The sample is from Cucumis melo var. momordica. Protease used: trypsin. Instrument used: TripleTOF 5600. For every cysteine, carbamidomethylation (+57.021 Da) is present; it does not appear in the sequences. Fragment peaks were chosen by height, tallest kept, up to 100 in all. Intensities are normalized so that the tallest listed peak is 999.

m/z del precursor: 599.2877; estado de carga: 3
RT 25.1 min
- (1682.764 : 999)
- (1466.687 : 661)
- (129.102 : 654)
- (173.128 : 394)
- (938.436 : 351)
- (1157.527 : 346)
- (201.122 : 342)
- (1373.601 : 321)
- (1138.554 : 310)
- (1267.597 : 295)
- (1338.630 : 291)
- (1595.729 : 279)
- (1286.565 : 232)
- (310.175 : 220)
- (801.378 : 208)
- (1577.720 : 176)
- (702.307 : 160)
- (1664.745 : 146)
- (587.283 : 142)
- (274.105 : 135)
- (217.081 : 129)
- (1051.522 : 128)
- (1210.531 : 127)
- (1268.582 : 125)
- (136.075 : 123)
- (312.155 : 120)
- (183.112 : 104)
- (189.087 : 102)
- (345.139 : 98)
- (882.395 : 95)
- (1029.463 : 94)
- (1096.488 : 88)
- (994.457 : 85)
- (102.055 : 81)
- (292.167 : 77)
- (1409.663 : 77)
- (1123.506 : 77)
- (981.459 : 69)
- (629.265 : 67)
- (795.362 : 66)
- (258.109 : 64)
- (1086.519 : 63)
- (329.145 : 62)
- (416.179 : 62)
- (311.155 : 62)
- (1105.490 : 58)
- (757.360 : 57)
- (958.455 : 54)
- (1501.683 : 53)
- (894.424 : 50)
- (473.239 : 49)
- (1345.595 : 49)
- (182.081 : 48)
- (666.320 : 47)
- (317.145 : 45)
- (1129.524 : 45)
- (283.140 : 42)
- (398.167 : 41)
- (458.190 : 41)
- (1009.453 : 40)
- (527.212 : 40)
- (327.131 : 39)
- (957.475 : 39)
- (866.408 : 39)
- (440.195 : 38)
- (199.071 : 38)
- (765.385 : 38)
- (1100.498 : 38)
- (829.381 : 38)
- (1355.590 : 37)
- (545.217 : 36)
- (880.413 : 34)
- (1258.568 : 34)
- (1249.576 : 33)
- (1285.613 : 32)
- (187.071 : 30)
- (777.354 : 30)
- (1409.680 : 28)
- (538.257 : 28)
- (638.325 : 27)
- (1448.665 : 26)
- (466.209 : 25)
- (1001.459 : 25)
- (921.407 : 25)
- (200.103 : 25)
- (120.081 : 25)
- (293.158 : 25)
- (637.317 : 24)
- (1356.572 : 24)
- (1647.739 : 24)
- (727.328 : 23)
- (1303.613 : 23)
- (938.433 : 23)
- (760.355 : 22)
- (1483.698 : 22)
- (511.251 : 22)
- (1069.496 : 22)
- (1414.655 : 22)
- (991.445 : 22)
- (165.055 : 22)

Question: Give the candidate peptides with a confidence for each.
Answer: ISEGAAESLHVDNYKY - high, 99%

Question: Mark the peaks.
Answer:
102.055,immonium E
136.075,immonium Y
173.128,a2
182.081,y1
183.112,b2-H2O
187.071,EG internal
189.087,SE-CO internal
199.071,SE-H2O internal
200.103,GAA internal
201.122,b2
217.081,SE internal
258.109,EGA internal
274.105,SEG internal
292.167,y2-H2O
310.175,y2
312.155,b3-H2O
329.145,VDN internal
345.139,SEGA internal
473.239,y3
511.251,b6-H2O
587.283,y4
702.307,y5
727.328,b8-H2O
801.378,y6
921.407,y7-NH3
938.436,y7
1051.522,y8
1138.554,y9
1249.576,y10-H2O
1267.597,y10
1338.630,y11
1409.663,y12
1448.665,y13-H2O
1466.687,y13
1577.720,y14-H2O
1595.729,y14
1664.745,y15-H2O
1682.764,y15

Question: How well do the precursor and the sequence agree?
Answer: theoretical_mz=599.2881; error=-0.7 ppm.

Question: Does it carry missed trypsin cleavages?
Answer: The missed-cleavage count is 1, with no cut after K15.

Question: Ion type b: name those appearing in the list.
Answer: b2.

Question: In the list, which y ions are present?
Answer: y1, y2, y3, y4, y5, y6, y7, y8, y9, y10, y11, y12, y13, y14 and y15.